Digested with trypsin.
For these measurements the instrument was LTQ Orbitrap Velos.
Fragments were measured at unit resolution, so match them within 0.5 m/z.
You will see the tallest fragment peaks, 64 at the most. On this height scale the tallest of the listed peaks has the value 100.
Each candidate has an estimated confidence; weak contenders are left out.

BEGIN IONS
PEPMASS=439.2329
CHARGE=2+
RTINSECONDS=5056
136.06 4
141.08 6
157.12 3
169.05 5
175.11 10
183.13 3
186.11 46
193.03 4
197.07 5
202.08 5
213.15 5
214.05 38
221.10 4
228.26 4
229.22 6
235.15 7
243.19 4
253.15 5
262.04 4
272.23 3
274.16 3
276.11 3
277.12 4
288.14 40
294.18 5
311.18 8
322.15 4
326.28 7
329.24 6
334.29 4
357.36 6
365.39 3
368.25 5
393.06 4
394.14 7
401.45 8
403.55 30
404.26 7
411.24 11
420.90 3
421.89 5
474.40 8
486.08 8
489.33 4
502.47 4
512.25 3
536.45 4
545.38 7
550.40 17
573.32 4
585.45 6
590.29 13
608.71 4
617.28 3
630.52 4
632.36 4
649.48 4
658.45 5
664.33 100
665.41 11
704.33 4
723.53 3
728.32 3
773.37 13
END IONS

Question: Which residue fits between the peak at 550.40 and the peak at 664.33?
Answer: Here the gap is 113.93, a match for asparagine (N) with its residue mass of 114.04.

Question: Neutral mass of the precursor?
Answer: 876.451 Da, obtained as 2 × (m/z − 1.00728).

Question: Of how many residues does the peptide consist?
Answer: It contains 7 residues.

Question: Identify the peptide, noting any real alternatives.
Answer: NVNFDLR
Confidence: very strong, 98%

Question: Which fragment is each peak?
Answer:
y1-H2O 157.12
y1 175.11
a2 186.11
b2-NH3 197.07
b2 214.05
y2 288.14
b3-NH3 311.18
y4 550.40
b5-NH3 573.32
b5 590.29
y5 664.33
y5 iso1 665.41

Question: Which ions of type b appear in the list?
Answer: b2 and b5.